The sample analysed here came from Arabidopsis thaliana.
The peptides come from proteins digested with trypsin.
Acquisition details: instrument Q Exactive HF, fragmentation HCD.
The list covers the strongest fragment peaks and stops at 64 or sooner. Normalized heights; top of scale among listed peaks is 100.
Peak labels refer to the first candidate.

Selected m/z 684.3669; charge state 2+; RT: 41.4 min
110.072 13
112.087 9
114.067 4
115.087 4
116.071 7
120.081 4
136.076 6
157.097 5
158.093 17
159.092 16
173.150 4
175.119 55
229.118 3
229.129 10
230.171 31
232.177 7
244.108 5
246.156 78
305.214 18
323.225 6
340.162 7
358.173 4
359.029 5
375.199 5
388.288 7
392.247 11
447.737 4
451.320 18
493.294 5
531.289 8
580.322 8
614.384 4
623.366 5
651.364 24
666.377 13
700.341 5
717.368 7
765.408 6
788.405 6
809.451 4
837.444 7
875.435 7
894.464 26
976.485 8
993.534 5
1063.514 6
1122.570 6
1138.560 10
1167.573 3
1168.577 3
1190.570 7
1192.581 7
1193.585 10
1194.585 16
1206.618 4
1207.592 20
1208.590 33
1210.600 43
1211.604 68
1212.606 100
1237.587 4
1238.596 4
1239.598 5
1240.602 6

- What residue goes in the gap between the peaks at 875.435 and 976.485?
  The observed gap, 101.050, agrees with the residue mass of threonine (T), 101.048.

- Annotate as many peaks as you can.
  175.12 (y1 +R), 246.16 (y2 +A), 375.20 (y3 +E), 531.29 (y5 +GV), 717.37 (y6 +W), 788.41 (y7 +A), 875.44 (y8 +S), 976.49 (y9 +T), 392.25 (b1 +(tmtpro)-S), 493.29 (b2 +T), 580.32 (b3 +S), 651.36 (b4 +A), 837.44 (b5 +W), 894.46 (b6 +G), 993.53 (b7 +V), 1122.57 (b8 +E), 158.09 (y1-17), 229.13 (y2-17), 358.17 (y3-17), 700.34 (y6-17), 623.37 (a4), 809.45 (a5), 112.09 (imm R-17), 159.09 (imm W), 305.21 (cleaved tag)

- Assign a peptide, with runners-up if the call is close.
  (tmtpro)-STSAWGVEAR
Match probability: 0.99